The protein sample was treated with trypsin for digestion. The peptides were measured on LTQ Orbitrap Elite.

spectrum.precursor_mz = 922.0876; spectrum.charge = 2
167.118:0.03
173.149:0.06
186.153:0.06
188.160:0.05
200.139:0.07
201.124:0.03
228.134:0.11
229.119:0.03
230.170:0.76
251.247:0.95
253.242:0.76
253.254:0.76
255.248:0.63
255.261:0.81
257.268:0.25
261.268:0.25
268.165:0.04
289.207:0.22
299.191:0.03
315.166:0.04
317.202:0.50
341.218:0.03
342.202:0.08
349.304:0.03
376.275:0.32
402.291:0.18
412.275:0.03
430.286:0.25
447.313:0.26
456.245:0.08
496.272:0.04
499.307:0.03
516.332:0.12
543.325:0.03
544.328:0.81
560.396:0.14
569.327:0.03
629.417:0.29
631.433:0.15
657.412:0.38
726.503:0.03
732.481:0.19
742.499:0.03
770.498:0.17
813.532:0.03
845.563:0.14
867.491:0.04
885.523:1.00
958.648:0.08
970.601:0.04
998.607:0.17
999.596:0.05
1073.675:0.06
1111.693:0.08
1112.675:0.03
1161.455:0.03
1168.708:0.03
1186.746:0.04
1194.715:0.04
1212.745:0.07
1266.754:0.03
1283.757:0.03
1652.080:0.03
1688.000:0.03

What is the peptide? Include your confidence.
[TMT6plex]-SINILDILTALAK[TMT6plex] (confidence 99%)

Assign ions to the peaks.
- 200.139: int(IN-CO)
- 201.124: int(LD-CO)
- 228.134: int(IN)
- 229.119: int(LD)
- 230.170: whole tag
- 289.207: a1
- 317.202: b1
- 341.218: int(INI)
- 342.202: int(ILD)
- 376.275: y1
- 402.291: a2
- 412.275: b2-H2O
- 430.286: b2
- 447.313: y2
- 456.245: int(NILD)
- 516.332: a3
- 544.328: b3
- 560.396: y3
- 629.417: a4
- 631.433: y4
- 657.412: b4
- 732.481: y5
- 742.499: a5
- 770.498: b5
- 845.563: y6
- 885.523: b6
- 958.648: y7
- 998.607: b7
- 1073.675: y8
- 1111.693: b8
- 1212.745: b9
- 1266.754: b10-NH3

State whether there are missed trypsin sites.
No, none.

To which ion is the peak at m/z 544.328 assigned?
Identity of m/z 544.328: b3 - the first 3 residues (SIN), charge 1+.

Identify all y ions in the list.
y1, y2, y3, y4, y5, y6, y7 and y8.

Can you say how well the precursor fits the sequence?
Error in ppm: +0.6 (calculated m/z 922.0871).